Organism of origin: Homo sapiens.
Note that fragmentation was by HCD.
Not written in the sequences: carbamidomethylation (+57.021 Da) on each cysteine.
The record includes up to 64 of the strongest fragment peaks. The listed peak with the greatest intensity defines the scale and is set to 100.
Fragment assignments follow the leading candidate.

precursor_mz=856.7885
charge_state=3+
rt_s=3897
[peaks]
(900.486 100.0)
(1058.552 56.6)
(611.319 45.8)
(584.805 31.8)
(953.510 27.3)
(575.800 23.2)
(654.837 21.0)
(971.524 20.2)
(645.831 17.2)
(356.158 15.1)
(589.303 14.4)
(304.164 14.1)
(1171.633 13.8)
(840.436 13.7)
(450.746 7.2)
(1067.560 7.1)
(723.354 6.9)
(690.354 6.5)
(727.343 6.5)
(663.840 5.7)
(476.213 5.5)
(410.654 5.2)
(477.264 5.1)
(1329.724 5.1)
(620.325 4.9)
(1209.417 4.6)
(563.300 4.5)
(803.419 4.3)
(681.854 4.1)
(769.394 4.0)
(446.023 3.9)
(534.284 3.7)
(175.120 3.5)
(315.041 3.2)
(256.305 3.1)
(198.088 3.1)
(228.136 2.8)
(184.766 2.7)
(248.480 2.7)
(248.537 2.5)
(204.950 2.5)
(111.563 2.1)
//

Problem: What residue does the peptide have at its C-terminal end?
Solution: That is arginine (R).

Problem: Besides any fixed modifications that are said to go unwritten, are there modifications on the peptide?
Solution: Modifications to report: none.

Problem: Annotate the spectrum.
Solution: y1 (175.120), y2 (304.164), y4 (476.213), y5 (589.303), y7 (803.419), y8 (900.486), y8++ (450.746), y9 (971.524), y10 (1058.552), y11 (1171.633), y13 (1329.724), b7 (727.343), b8 (840.436), b9 (953.510), b10 (1067.560), y9-H2O++ (477.264), int IN (228.136)

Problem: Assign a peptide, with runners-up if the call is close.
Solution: {"APTQSNQLINTASALSAPTLLGDER": 0.98}

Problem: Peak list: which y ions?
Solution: y1, y2, y4, y5, y7, y8, y9, y10, y11 and y13.